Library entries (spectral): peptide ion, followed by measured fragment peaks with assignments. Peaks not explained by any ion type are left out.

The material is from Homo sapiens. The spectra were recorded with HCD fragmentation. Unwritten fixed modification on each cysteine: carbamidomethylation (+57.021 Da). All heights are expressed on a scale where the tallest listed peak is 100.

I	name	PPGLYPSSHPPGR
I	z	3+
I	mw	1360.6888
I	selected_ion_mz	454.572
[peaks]
110.072 55 <immonium H>
136.077 35 <immonium Y>
155.082 11 <int(PG)>
165.103 10 <y3^2+>
175.120 23 <y1>
213.627 27 <y4^2+>
232.142 11 <y2>
268.166 11 <int(PGL)>
282.157 5 <y5^2+>
329.195 22 <y3>
409.226 7 <y4-NH3>
417.719 32 <y8^2+>
422.219 31 <y12^3+>
426.246 100 <y4>
431.231 5 <int(PGLY)>
499.248 9 <y9^2+>
528.286 8 <b5>
584.301 10 <y11^2+>
632.829 8 <y12^2+>
650.335 7 <y6>
737.375 7 <y7>
781.385 7 <b8-H2O>
834.423 39 <y8>
How sure: 99%

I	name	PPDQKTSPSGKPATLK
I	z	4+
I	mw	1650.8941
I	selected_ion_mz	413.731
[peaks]
129.102 100 <y1-H2O>
130.086 21 <y1-NH3>
141.102 7 <int(PA-CO)>
147.113 23 <y1>
157.097 9 <int(SP-CO)>
161.092 6 <int(TS-CO)>
169.097 12 <int(PA)>
185.092 12 <int(SP)>
186.124 14 <int(GK)>
189.087 4 <int(TS)>
195.113 5 <b2>
213.087 11 <int(PD)>
226.155 5 <int(KP)>
244.093 4 <int(DQ)>
252.134 11 <int(PAT-H2O)>
260.197 12 <y2>
265.171 30 <y5^2+>
270.145 20 <int(PAT)>
273.156 4 <int(SGK)>
275.137 5 <b5-NH3^2+>
300.184 4 <y9^3+>
310.140 26 <b3>
341.146 11 <int(PDQ)>
361.244 13 <y3>
368.686 5 <b7-H2O^2+>
370.209 11 <int(PSGK)>
377.691 5 <b7^2+>
383.229 8 <int(PATL)>
401.241 5 <y8^2+>
410.203 5 <a4>
432.282 14 <y4>
438.198 9 <b4>
449.771 24 <y9^2+>
469.243 7 <int(PDQK)>
484.285 4 <y10-H2O^2+>
511.323 9 <y5-H2O>
518.954 7 <y15^3+>
529.334 53 <y5>
562.292 5 <b11^2+>
566.292 16 <b5>
570.289 4 <int(PDQKT)>
607.862 4 <y12^2+>
657.324 5 <int(PDQKTS)>
714.453 10 <y7>
754.377 4 <b7>
801.484 21 <y8>
898.538 8 <y9>
How sure: 99%